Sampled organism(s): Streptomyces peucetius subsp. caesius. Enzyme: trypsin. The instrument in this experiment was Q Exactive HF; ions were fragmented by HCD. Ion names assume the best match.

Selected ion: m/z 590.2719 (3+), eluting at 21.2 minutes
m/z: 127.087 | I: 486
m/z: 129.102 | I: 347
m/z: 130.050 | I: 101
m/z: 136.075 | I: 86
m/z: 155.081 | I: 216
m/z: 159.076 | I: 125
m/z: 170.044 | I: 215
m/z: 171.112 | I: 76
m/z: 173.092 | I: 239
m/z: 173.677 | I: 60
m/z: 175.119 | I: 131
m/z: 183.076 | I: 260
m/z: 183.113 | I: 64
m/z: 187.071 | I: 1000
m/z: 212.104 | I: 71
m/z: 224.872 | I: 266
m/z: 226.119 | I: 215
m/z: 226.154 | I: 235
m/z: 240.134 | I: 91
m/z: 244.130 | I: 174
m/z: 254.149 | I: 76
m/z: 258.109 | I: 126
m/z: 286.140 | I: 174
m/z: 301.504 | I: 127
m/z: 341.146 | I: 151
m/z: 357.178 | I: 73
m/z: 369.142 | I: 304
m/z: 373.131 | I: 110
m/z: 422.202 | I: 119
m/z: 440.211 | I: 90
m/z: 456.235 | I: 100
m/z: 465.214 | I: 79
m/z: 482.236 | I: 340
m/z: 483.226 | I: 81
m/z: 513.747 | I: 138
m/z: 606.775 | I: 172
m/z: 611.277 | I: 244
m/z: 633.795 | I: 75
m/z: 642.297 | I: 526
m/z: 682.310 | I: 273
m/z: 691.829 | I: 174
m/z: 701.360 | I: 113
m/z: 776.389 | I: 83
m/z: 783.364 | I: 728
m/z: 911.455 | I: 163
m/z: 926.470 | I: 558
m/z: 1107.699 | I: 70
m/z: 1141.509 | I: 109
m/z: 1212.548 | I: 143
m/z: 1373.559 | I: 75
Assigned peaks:
- 136.075: Y immonium
- 159.076: internal GE-CO
- 171.112: internal VA
- 173.092: a2
- 175.119: y1
- 183.076: b2-H2O
- 187.071: internal GE
- 244.130: internal DK
- 258.109: b3
- 286.140: internal GEV
- 357.178: internal AGEV
- 369.142: b4-H2O
- 456.235: y8++
- 465.214: y4-NH3
- 482.236: y4
- 513.747: y9++
- 606.775: y11++
- 611.277: y5
- 642.297: y12++
- 682.310: y6
- 691.829: y13++
- 783.364: y7
- 911.455: y8
- 1141.509: y10
- 1212.548: y11
Suggested sequence: EAGEVAADDKTAESGYR, 0.99
Modified residues: none | Chemical formula: C72H113N21O31 | Calculated mass: 1767.7911 Da | Precursor mass error: +1.5 ppm | Intensity explained: 59% | Bonds covered: 12 of 16 | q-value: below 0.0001 | Observed mass: 1767.794 Da